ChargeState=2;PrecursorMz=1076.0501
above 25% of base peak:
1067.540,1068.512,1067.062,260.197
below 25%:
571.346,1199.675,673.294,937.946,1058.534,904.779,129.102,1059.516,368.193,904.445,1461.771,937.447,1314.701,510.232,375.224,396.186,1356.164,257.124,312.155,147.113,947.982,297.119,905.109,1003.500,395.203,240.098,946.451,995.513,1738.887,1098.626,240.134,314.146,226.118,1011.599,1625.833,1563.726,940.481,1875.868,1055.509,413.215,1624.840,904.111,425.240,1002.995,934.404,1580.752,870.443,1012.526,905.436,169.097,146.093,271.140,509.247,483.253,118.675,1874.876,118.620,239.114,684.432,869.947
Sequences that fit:
  QQGVNYFDTSGNRIPVDLK (confidence 99%)
PTMs: none
Molecular formula: C94H147N27O31
Theoretical neutral mass: 2150.0756 Da
Precursor mass error: +4.7 ppm
Bonds covered: 14 of 18
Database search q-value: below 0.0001
Organism: Akkermansia muciniphila
Observed mass: 2150.086 Da
Fragment annotation: [(1067.540, "precursor-NH3^2"), (260.197, "y2"), (571.346, "y5"), (1199.675, "y11"), (673.294, "b6-NH3"), (937.946, "b17-NH3^2"), (129.102, "y1-H2O"), (1461.771, "y13"), (937.447, "b17-H2O^2"), (1314.701, "y12"), (510.232, "b5-NH3"), (375.224, "y3"), (396.186, "b4-NH3"), (257.124, "b2"), (312.155, "internal-PVD"), (147.113, "y1"), (947.982, "y17^2"), (297.119, "b3-NH3"), (1003.500, "y18-NH3^2"), (395.203, "b4-H2O"), (240.098, "b2-NH3"), (946.451, "b17^2"), (1738.887, "y15"), (1098.626, "y10"), (314.146, "b3"), (1011.599, "y9"), (1625.833, "y14 13C"), (1563.726, "b14-NH3"), (1875.868, "b17-NH3 13C"), (413.215, "b4"), (1624.840, "y14"), (425.240, "internal-IPVD"), (1002.995, "b18^2"), (934.404, "b8-H2O"), (1580.752, "b14"), (870.443, "y15^2 13C"), (271.140, "internal-GVN"), (509.247, "b5-H2O"), (1874.876, "b17-NH3"), (239.114, "b2-H2O"), (684.432, "y6"), (869.947, "y15^2")]

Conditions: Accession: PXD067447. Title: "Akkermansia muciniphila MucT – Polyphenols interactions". The material is from Akkermansia muciniphila ATCC BAA-835. The sample was digested using trypsin. Note that the data were acquired on Orbitrap Exploris 480 with HCD fragmentation.